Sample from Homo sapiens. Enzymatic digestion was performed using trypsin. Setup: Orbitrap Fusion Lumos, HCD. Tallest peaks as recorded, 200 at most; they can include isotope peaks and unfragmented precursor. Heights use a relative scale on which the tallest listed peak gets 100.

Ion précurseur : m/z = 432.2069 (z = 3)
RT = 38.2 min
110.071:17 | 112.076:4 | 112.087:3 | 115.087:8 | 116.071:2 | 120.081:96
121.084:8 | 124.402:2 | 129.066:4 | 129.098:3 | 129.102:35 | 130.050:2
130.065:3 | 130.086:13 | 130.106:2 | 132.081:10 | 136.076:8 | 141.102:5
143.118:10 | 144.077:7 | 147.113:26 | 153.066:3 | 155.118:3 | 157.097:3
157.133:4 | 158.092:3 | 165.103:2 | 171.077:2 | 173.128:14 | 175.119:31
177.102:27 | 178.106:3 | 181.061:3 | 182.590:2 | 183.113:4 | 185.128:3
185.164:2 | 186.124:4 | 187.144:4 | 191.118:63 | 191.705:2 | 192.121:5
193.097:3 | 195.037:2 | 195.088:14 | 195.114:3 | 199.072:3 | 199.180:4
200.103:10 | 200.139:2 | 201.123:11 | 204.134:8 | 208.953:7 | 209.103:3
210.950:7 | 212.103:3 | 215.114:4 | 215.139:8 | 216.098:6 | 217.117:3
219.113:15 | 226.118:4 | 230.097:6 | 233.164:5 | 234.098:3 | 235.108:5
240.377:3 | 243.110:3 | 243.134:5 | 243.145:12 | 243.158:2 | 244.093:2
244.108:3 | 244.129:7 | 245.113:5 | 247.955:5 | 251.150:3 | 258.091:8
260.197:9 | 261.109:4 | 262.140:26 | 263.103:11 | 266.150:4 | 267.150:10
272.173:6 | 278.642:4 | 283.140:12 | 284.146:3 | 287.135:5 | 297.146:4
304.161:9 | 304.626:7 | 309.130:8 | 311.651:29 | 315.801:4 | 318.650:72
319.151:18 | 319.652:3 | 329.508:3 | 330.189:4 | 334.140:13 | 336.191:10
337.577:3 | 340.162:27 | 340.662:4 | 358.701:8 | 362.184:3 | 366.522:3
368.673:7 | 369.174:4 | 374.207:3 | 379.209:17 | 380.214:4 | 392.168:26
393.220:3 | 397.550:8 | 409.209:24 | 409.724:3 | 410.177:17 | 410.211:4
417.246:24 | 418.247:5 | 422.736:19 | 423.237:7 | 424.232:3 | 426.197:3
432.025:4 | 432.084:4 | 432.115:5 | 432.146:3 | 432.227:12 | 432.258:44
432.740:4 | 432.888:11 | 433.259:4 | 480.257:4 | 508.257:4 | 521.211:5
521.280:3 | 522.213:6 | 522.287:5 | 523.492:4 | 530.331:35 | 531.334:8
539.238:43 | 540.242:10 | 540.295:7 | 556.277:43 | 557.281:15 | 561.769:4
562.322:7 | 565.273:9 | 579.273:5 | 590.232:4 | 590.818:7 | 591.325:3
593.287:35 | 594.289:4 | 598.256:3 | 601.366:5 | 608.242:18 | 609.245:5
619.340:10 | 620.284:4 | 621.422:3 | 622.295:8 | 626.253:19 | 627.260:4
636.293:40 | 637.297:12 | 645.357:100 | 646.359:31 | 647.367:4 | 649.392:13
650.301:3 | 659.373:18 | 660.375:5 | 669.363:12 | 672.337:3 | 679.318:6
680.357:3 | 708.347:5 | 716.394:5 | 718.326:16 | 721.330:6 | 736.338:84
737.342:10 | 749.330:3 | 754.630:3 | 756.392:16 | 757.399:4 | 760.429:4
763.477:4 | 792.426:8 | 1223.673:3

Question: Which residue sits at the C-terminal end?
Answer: Lysine, i.e. K.

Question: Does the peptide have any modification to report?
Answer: None to report.

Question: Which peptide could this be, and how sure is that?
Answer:
  HGGGTESLFFDK (0.99)

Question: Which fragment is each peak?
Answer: 110.07 imm(H), 120.08 imm(F), 121.08 imm(F) isotope, 129.10 y1-H2O+, 130.09 y1-NH3+, 147.11 y1+, 195.09 b2+, 216.10 int. GGT, 234.10 b3-H2O+, 244.13 y2-H2O+, 245.11 y2-NH3+, 261.11 b6-H2O++, 262.14 y2+, 278.64 y4++, 304.63 b7-H2O++, 309.13 b4+, 392.17 b5-H2O+, 409.21 y3+, 410.18 b5+, 410.21 y3+ isotope, 521.21 b6-H2O+, 556.28 y4+, 557.28 y4+ isotope, 579.27 y11++, 598.26 a7+, 608.24 b7-H2O+, 609.25 b7-H2O+ isotope, 626.25 b7+, 627.26 b7+ isotope, 669.36 y5+, 721.33 b8-H2O+, 756.39 y6+, 757.40 y6+ isotope

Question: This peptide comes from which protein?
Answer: Paired amphipathic helix protein Sin3a (SIN3A, Q96ST3), residues 458 to 469.

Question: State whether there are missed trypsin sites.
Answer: No site was missed.

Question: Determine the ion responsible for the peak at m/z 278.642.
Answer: m/z 278.642 is identified as y4++, representing the last 4 residues (FFDK), charge 2+.